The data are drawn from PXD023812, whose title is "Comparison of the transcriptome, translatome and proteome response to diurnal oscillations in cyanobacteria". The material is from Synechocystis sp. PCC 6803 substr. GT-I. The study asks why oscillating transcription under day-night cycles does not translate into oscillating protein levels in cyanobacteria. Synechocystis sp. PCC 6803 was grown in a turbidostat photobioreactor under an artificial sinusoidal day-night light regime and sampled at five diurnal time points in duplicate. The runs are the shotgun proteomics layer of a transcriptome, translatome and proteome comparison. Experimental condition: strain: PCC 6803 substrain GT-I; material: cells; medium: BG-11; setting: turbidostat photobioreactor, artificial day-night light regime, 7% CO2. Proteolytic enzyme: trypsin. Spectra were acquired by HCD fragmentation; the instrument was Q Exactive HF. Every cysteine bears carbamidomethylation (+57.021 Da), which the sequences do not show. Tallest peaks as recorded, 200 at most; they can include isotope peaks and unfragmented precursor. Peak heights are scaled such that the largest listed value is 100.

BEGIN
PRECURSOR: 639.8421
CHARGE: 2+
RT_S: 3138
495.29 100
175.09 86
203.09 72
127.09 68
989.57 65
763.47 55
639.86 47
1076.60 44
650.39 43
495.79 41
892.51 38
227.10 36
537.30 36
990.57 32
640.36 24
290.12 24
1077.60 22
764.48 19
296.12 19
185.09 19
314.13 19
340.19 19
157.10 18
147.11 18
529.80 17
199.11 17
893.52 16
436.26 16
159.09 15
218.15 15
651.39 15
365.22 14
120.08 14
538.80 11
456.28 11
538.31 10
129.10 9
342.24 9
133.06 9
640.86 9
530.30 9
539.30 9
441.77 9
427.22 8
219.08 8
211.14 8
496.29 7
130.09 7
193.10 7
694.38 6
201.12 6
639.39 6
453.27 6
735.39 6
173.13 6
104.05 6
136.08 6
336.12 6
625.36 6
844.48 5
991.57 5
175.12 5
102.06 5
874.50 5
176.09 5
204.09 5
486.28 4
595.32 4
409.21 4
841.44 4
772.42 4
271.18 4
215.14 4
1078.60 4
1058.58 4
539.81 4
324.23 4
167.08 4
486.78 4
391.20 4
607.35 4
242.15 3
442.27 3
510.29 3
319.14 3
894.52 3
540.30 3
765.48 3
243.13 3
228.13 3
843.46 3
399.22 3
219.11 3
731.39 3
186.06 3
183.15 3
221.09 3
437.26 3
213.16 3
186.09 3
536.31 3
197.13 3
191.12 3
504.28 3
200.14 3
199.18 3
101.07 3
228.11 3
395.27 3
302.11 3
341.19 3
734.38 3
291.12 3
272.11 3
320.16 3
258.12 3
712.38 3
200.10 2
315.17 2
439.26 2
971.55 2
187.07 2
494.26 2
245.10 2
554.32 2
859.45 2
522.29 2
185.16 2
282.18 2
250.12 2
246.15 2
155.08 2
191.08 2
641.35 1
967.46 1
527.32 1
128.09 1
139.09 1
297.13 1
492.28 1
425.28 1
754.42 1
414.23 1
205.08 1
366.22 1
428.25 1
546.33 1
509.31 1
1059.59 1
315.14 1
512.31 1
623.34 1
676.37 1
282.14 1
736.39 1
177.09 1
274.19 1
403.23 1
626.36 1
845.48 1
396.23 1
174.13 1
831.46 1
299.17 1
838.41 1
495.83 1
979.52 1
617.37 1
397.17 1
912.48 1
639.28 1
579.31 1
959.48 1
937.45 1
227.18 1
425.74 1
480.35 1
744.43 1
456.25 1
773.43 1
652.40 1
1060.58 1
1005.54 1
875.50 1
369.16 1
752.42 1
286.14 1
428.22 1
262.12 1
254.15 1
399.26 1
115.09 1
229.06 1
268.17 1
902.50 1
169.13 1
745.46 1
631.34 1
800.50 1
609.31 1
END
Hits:
1. AMSPELLTAFAK: 0.99
Mods: none
Elemental formula: C58H95N13O17S
Monoisotopic mass: 1277.6690 Da
Backbone bonds with an ion: 10 of 11
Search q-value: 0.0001
Protein match: Slr1196 protein (slr1196, P73344)
Species: Synechocystis sp.
Observed mass: 1277.670 Da
Order not shown by the fragments: A1-M2
Assignments: 147.11 is y1; 218.15 is y2; 365.22 is y3; 436.26 is y4; 537.30 is y5; 650.39 is y6; 763.47 is y7; 892.51 is y8; 989.57 is y9; 495.29 is y9(2+); 1076.60 is y10; 538.80 is y10(2+); 203.09 is b2; 290.12 is b3; 129.10 is y1-H2O; 130.09 is y1-NH3; 200.14 is y2-H2O; 201.12 is y2-NH3; 745.46 is y7-H2O; 874.50 is y8-H2O; 971.55 is y9-H2O; 486.28 is y9-H2O(2+); 1058.58 is y10-H2O; 529.80 is y10-H2O(2+); 595.32 is y11-H2O(2+); 272.11 is b3-H2O; 369.16 is b4-H2O; 175.09 is a2; 262.12 is a3; 157.10 is int. SP-CO; 167.08 is int. SP-H2O; 185.09 is int. SP; 191.08 is int. MS-CO; 191.12 is int. AF-CO; 197.13 is int. LT-H2O; 199.11 is int. PE-CO; 199.18 is int. LL-CO; 215.14 is int. LT; 219.08 is int. MS; 219.11 is int. AF; 227.10 is int. PE; 227.18 is int. LL; 243.13 is int. EL; 296.12 is int. SPE-H2O; 314.13 is int. SPE; 320.16 is int. TAF; 340.19 is int. PEL; 391.20 is int. TAFA; 399.26 is int. LLTA; 427.22 is int. SPEL; 453.27 is int. PELL; 554.32 is int. PELLT; 625.36 is int. PELLTA; 102.06 is immonium E; 104.05 is immonium M; 120.08 is immonium F; 176.09 is a2 isotope; 204.09 is b2 isotope; 228.11 is int. PE isotope; 291.12 is b3 isotope; 297.13 is int. SPE-H2O isotope; 315.14 is int. SPE isotope; 341.19 is int. PEL isotope; 366.22 is y3 isotope; 428.22 is int. SPEL isotope; 437.26 is y4 isotope; 486.78 is y9-H2O(2+) isotope; 495.79 is y9(2+) isotope; 496.29 is y9(2+) 2nd isotope; 530.30 is y10-H2O(2+) isotope; 538.31 is y5 isotope; 539.30 is y10(2+) isotope; 539.81 is y10(2+) 2nd isotope; 626.36 is int. PELLTA isotope; 651.39 is y6 isotope; 652.40 is y6 2nd isotope; 764.48 is y7 isotope; 765.48 is y7 2nd isotope; 875.50 is y8-H2O isotope; 893.52 is y8 isotope; 894.52 is y8 2nd isotope; 990.57 is y9 isotope; 991.57 is y9 2nd isotope; 1059.59 is y10-H2O isotope; 1077.60 is y10 isotope; 1078.60 is y10 2nd isotope
Likely interfering peptide: SLIEACLEAFK (2+), giving 494.26 is y4; 607.35 is y5; 838.41 is y7; 967.46 is y8